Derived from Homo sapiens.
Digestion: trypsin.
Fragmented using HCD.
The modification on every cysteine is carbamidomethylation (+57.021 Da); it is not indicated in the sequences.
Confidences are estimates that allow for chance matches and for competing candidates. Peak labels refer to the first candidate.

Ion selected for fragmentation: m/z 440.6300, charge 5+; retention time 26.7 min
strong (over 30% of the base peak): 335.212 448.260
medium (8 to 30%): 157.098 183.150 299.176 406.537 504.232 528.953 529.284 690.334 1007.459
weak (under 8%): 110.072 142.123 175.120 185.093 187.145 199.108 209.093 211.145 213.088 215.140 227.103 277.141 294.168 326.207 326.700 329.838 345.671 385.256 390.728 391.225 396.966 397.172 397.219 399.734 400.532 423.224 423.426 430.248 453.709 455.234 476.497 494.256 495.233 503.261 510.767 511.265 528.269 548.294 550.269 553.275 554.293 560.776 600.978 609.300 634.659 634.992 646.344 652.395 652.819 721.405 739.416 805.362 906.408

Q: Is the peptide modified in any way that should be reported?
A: Yes, report deamidation on N6.

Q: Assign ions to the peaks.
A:
110.072	imm H
157.098	a2
175.120	y1
183.150	int PI-CO
185.093	b2
187.145	int IT-CO
199.108	int PE-CO
209.093	int PE-H2O
211.145	int PI
213.088	int PD
215.140	int IT
227.103	int PE
294.168	int HR
299.176	y7^3
326.700	y5-NH3^2
335.212	y5^2
385.256	y3
390.728	y6-H2O^2
391.225	y6-NH3^2
397.172	int PSPD
399.734	y6^2
423.224	y18^5
423.426	y18^5 iso1
448.260	y7^2
494.256	b9-H2O^2
503.261	b9^2
511.265	int PEQR
528.269	int PITTN[+0.9840]
528.953	y13^3
529.284	y13^3 iso1
600.978	y15^3
634.659	y16^3
634.992	y16^3 iso1
646.344	y11^2
652.395	y5-NH3
652.819	b12^2
721.405	int PEQRPL

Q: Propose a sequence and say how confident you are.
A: SPITTN[+0.9840]HRPSPDPEQRPLR
Conf.: 90%